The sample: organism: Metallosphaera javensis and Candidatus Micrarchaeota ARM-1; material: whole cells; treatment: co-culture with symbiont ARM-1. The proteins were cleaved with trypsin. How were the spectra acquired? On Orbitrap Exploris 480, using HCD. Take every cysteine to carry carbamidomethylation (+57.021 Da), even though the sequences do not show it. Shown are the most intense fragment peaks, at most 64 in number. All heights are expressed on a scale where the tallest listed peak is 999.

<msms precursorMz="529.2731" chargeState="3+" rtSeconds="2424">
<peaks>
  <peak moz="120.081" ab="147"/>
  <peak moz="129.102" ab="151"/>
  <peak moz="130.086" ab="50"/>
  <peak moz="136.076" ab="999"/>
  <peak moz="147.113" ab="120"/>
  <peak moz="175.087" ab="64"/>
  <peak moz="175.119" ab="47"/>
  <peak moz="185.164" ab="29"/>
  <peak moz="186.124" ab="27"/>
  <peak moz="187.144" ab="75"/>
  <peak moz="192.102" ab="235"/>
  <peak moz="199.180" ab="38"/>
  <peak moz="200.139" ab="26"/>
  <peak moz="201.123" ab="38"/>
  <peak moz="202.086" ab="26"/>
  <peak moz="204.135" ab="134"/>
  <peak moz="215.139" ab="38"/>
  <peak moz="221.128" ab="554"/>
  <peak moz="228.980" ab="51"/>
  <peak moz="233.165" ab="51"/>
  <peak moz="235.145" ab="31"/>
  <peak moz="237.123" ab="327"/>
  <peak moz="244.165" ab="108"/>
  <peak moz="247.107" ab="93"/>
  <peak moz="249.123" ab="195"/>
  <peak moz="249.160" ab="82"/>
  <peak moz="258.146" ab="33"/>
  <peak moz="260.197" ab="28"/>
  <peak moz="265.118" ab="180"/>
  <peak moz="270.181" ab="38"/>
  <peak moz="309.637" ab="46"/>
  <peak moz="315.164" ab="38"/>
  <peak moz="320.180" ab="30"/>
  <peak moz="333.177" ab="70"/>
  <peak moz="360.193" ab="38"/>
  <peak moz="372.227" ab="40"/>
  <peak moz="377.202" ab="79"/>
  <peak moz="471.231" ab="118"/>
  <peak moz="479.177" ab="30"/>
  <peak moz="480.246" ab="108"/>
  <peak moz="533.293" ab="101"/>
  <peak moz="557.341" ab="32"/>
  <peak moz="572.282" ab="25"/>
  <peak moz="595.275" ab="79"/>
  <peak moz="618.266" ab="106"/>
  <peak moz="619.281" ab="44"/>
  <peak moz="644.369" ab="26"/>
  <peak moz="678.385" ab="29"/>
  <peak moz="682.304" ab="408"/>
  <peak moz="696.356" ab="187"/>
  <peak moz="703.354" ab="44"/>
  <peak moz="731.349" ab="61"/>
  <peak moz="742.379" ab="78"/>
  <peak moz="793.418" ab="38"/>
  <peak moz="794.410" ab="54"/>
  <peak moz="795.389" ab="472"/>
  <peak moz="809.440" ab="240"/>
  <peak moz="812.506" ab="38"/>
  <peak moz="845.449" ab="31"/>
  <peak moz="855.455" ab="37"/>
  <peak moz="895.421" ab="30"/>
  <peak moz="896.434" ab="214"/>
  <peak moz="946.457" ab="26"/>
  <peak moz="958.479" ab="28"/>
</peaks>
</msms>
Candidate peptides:
* RAGADM[Oxidation]ILTYYAPK (fairly high)
Modified residues: oxidation on M6
Elemental formula: C71H112N18O21S
Theoretical neutral mass: 1584.7970 Da
Share of listed intensity explained: 27%
Bond coverage: 6 of 13
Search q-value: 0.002
Observed mass: 1584.797 Da
Identified fragments:
136.076 immonium Y
129.102 y1-H2O
147.113 y1
471.231 b5
244.165 y2
618.266 b6
742.379 y6
731.349 b7
130.086 y1-NH3
309.637 b6^2+
703.354 a7
855.455 y7